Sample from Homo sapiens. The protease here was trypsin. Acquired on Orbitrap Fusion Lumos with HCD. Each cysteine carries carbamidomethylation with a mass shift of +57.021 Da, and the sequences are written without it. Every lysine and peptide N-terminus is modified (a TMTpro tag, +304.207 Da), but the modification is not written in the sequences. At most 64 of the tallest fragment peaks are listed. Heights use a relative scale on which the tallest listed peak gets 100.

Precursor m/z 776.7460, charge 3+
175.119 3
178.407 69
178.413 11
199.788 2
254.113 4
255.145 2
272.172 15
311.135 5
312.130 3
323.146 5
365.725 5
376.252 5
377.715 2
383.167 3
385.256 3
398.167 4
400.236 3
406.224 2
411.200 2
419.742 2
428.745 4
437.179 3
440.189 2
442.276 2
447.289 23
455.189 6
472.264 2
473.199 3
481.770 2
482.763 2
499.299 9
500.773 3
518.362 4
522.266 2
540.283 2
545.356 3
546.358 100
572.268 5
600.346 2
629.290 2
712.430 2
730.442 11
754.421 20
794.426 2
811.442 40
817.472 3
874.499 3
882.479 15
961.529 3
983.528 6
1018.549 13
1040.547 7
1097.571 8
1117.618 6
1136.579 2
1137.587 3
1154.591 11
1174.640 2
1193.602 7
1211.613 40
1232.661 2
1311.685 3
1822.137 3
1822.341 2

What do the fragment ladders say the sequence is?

The precursor ion at m/z 776.7460 carries charge 3+, so its neutral mass is 2327.216 Da.

The y ions, taken from the C-terminus, build up from water plus a proton (19.018):
y1 175.119: +156.101 = R
y2 272.172: +97.053 = P
y3 385.256: +113.084 = L/I
y4 442.276: +57.020 = G
y5 499.299: +57.023 = G
y6 600.346: +101.047 = T
y8 754.421: +154.075 = a gap (could be G + P, in either order)
y9 811.442: +57.021 = G
y10 882.479: +71.037 = A
y11 983.528: +101.049 = T
y12 1040.547: +57.019 = G
y13 1097.571: +57.024 = G
y14 1154.591: +57.020 = G
y15 1211.613: +57.022 = G
Mass difference, last y ion to MH+: 1116.61 = residues left unassigned

b series | from N-terminus | start H+ (1.007):
b1 376.252: +375.245 = A with the terminal +304.21
b2 447.289: +71.037 = A
b3 546.358: +99.069 = V
b5 730.442: +184.084 = a gap (could be P + S, in either order)
b6 817.472: +87.030 = S
b7 874.499: +57.027 = G
b8 961.529: +87.030 = S
b9 1018.549: +57.020 = G
b10 1117.618: +99.069 = V
b11 1174.640: +57.022 = G

That gives AAV(184.084 Da)SGSGVGGGGTAG(154.075 Da)TGGLPR; these steps do not settle the rest. Each L may be isoleucine.

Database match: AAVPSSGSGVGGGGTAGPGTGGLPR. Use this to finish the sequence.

Gap 184.084 -> PS (184.085)
Gap 154.075 -> PG (154.074)
Peptide mass: 2327.215 Da (calculated).

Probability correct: 99%
Labelled peaks:
175.119 → y1
272.172 → y2
385.256 → y3
442.276 → y4
499.299 → y5
600.346 → y6
754.421 → y8
377.715 → y8²⁺
811.442 → y9
406.224 → y9²⁺
882.479 → y10
983.528 → y11
1040.547 → y12
1097.571 → y13
1154.591 → y14
1211.613 → y15
376.252 → b1
447.289 → b2
546.358 → b3
730.442 → b5
817.472 → b6
874.499 → b7
961.529 → b8
1018.549 → b9
1117.618 → b10
1174.640 → b11
255.145 → y2-NH3
540.283 → y13-H2O²⁺
1136.579 → y14-H2O
1193.602 → y15-H2O
712.430 → b5-H2O
518.362 → a3
473.199 → int(PSSGSG)